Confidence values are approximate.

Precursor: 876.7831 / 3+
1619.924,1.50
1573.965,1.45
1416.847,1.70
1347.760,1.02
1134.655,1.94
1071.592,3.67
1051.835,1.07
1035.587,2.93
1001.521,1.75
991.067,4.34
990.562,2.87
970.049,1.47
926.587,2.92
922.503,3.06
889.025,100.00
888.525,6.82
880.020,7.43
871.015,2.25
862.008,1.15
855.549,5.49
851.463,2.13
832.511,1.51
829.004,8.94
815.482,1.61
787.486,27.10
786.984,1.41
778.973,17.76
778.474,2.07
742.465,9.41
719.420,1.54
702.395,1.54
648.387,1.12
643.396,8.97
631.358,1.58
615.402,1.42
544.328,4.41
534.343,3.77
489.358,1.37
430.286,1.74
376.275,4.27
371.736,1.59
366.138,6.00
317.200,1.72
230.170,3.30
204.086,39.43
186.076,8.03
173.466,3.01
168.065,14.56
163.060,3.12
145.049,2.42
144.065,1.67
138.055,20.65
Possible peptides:
- (+229.16)-SLNVVLAN(+1054.37)GTK(+229.16) (good)
Modified residues: a TMT 6/10/11-plex tag on the N-terminus, an N-glycan of composition HexNAc2Hex4 on N8 and a TMT 6/10/11-plex tag on K11
Error: -1.2 ppm
Backbone bonds with an ion: 9 of 10
Protein: Putative FAD binding protein (CTHT_0046740, G0S9Q6)
Residues: 209-219
Organism: Chaetomium thermophilum
Annotation: {"HexNAc fragment": 138.055, "HexNAc fragment": 144.065, "HexNAc-2H2O": 168.065, "HexNAc-H2O": 186.076, "HexNAc": 204.086, "cleaved tag": 230.170, "b1": 317.200, "HexHexNAc": 366.138, "y1": 376.275, "b2": 430.286, "y3": 534.343, "b3": 544.328, "a4": 615.402, "y4-NH3": 631.358, "b4": 643.396, "y4": 648.387, "y5-NH3": 702.395, "y5": 719.420, "b5": 742.465, "Y0++": 787.486, "y6-NH3": 815.482, "y6": 832.511, "b6": 855.549, "Y1++": 889.025, "b7": 926.587, "Y2++": 990.562, "Y2++ M+1": 991.067, "Y3++": 1071.592, "Y0": 1573.965}

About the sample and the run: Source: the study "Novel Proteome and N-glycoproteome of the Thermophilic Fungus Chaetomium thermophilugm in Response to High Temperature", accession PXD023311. The analysed material came from Thermochaetoides thermophila. Protease used: trypsin. Run on Q Exactive Plus, fragmented with HCD.